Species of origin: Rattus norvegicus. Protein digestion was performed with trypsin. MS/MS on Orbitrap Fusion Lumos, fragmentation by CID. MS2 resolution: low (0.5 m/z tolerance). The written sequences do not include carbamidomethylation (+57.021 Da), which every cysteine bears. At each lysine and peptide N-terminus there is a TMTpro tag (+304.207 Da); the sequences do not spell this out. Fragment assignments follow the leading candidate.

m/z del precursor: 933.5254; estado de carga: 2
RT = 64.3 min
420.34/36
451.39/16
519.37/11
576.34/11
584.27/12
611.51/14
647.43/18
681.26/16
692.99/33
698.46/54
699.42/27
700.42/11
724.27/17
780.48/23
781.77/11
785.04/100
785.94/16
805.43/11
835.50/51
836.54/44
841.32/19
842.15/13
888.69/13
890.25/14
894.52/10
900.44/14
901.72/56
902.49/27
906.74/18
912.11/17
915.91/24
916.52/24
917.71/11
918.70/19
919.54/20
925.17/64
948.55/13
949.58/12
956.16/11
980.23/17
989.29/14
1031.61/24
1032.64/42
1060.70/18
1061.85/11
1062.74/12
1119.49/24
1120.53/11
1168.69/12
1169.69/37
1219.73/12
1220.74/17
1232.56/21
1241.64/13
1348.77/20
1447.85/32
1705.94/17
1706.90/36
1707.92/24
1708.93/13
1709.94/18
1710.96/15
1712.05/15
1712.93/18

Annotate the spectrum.
| m/z | ion |
|---|---|
| 451.39 | y1 +K |
| 611.51 | y2 +C |
| 698.46 | y3 +S |
| 835.50 | y4 +H |
| 948.55 | y5 +L |
| 1219.73 | y8 +GTL |
| 724.27 | y11^2+ +VGA |
| 420.34 | b1 +D |
| 519.37 | b2 +V |
| 576.34 | b3 +G |
| 647.43 | b4 +A |
| 805.43 | b6 +GT |
| 918.70 | b7 +L |
| 1031.61 | b8 +L |
| 1168.69 | b9 +H |
| 699.42 | y3 isotope |

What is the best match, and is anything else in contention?
DVGAGTLLHSCK, near certain, 99%

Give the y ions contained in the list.
y1, y2, y3, y4, y5, y8 and y11.